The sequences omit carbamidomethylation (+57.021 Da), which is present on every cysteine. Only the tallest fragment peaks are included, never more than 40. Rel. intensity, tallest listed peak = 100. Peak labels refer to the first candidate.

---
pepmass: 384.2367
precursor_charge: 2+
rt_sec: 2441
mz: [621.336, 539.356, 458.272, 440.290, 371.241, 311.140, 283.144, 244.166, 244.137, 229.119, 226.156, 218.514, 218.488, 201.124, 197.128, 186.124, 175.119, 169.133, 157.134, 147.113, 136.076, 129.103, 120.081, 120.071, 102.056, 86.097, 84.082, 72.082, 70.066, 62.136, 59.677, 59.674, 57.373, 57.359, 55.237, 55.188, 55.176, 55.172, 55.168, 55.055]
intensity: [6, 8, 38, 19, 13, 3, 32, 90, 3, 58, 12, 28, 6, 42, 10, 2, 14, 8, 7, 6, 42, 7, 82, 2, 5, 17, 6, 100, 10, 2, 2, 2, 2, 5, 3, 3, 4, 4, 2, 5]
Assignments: 147.113 [y1] | 244.166 [y2] | 440.290 [y4] | 539.356 [y5] | 229.119 [b2] | 129.103 [y1-H2O] | 226.156 [y2-H2O] | 201.124 [a2] | 169.133 [internal VP-CO] | 197.128 [internal VP] | 70.066 [imm P] | 72.082 [imm V] | 84.082 [imm K-NH3] | 102.056 [imm E]
Best candidate: VEVPVPK (tentative, 60%)
Precursor neutral mass: 766.459 Da

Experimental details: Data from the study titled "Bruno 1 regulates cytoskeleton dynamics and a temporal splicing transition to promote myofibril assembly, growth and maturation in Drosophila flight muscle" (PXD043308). This one is from Drosophila melanogaster. Conditions of this sample: material: flight muscle. Protein cleavage by trypsin. Acquisition details: instrument Q Exactive HF, fragmentation HCD.